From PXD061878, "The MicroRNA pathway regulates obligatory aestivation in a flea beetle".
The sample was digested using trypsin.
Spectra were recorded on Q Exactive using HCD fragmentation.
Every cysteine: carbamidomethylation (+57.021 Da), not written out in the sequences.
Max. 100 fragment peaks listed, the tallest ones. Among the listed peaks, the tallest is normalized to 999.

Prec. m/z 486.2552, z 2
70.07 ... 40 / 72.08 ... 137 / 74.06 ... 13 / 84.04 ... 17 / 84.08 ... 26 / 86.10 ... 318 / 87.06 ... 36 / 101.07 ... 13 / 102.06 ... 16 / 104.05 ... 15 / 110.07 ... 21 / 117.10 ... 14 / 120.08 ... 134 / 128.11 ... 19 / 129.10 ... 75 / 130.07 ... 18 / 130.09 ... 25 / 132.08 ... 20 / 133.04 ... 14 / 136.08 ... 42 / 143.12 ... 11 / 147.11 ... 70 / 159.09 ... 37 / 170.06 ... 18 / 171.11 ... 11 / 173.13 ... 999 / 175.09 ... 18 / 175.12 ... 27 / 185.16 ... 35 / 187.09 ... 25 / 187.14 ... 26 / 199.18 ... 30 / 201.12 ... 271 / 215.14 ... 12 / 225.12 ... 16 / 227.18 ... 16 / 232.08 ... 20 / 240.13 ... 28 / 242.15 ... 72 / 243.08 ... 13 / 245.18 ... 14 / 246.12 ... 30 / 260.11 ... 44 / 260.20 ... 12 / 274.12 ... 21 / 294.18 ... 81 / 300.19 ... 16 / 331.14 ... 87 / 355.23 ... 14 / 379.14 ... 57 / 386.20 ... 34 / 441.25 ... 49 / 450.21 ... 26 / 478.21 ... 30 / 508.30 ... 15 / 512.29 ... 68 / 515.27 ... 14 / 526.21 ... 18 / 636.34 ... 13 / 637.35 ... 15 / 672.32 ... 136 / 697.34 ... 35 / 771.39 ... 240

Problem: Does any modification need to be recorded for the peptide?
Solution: Modifications to report: none.

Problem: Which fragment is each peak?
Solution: 147.11 y1; 294.18 y2; 441.25 y3; 512.29 y4; 672.32 y5; 771.39 y6; 386.20 y6++; 201.12 b2; 300.19 b3; 129.10 y1-H2O; 130.09 y1-NH3; 173.13 a2; 232.08 int(CA); 260.11 int(VC); 331.14 int(VCA); 379.14 int(CAF); 478.21 int(VCAF); 526.21 int(CAFF); 72.08 immonium V; 84.08 immonium K-NH3; 86.10 immonium L/I; 120.08 immonium F; 133.04 immonium C(cam)

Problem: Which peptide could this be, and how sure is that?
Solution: {"SIVCAFFK": 0.99}

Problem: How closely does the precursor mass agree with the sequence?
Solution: Compared with the calculated m/z (486.2546), the error amounts to +1.3 ppm.